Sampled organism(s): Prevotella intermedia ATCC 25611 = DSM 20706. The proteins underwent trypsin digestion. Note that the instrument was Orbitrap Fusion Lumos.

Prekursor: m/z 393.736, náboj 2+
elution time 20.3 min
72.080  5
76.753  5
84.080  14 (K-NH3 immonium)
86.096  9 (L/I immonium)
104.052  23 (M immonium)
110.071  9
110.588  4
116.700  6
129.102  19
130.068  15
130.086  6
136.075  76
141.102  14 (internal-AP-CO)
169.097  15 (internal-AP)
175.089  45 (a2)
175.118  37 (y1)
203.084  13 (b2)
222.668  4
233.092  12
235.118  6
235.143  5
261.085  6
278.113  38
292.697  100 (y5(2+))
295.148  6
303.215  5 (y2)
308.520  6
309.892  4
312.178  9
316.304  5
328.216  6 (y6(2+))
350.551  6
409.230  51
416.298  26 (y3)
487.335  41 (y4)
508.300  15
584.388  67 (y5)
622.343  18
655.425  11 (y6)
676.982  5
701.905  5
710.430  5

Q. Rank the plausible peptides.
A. MAPALKR
Reliability: firm, 99%

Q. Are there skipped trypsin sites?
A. 1 altogether: after K6.

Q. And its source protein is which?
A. NADH-quinone oxidoreductase subunit B (nuoB, A0A0H5BMP9), residues 105 to 111.

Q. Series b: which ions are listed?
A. b2.

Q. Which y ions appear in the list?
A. y1, y2, y3, y4, y5 and y6.